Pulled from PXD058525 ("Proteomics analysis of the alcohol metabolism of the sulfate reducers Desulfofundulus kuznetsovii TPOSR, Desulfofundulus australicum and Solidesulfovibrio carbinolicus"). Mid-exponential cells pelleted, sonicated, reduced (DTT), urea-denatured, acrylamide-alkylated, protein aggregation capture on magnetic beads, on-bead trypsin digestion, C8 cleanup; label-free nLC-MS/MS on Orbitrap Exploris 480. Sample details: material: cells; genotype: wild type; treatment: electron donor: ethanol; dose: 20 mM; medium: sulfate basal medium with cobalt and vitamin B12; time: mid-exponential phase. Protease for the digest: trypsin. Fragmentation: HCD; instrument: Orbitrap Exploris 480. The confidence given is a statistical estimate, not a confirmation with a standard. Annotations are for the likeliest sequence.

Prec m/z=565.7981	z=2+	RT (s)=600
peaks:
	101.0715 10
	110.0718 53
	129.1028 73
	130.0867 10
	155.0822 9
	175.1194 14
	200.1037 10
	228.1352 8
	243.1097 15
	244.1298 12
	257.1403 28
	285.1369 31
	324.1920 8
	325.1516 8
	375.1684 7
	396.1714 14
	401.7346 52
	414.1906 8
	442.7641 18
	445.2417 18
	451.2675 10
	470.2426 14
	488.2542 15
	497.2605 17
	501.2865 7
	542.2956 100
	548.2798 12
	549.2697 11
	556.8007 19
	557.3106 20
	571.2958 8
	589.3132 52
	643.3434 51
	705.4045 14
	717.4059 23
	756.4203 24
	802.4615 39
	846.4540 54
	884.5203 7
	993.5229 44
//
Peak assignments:
445.2417 → y5
542.2956 → y6
643.3434 → y7
756.4203 → y8
884.5203 → y9
442.7641 → y9(2+)
375.1684 → b3
488.2542 → b4
129.1028 → y1-H2O
130.0867 → y1-NH3
470.2426 → b4-H2O
571.2958 → b5-H2O
556.8007 → precursor-H2O(2+)
Candidates:
1) MDKLTPPGSGK - 90%
PTMs: none
Monoisotopic mass: 1129.5801 Da
Precursor mass error: +1.3 ppm
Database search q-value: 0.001
Order not fixed by the main ion series: M1-D2, P7-K11